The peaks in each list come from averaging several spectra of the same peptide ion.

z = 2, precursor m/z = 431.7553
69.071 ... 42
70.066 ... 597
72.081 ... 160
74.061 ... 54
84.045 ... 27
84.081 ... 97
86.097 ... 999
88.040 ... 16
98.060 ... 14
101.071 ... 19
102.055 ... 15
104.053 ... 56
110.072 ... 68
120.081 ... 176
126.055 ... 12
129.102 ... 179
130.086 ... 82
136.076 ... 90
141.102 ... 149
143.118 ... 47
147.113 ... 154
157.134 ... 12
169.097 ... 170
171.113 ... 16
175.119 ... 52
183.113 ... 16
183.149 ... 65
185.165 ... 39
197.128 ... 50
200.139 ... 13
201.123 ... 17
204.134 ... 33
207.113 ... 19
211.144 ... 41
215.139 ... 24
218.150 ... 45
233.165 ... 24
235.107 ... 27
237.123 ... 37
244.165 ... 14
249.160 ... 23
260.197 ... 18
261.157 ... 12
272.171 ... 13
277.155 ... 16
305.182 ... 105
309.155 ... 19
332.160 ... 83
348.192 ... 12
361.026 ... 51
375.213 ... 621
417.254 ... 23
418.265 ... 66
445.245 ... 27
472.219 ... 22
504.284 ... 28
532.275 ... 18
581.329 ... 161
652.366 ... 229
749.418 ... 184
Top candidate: IPAYLSAK
Confidence: almost certain, 99%
Modifications: none; Molecular formula: C41H67N9O11; Theoretical neutral mass: 861.4960 Da; Share of listed intensity explained: 78%; Source protein: Hydrogenase 1 maturation protease (hyaD, P19930)
Peak identities:
70.066  immonium P
84.081  immonium K-NH3
86.097  immonium L/I
129.102  y1-H2O
130.086  y1-NH3
136.076  immonium Y
141.102  internal-PA-CO
147.113  y1
169.097  internal-PA
183.149  a2
200.139  y2-H2O
201.123  y2-NH3
207.113  internal-AY-CO
211.144  b2
218.150  y2
235.107  internal-AY
249.160  internal-YL-CO
277.155  internal-YL
305.182  y3
332.160  internal-PAY
348.192  internal-AYL
375.213  y7^2
417.254  a4
418.265  y4
445.245  b4
532.275  internal-PAYLS
581.329  y5
652.366  y6
749.418  y7

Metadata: The specimen is from Escherichia coli. Fragmentation was carried out by HCD.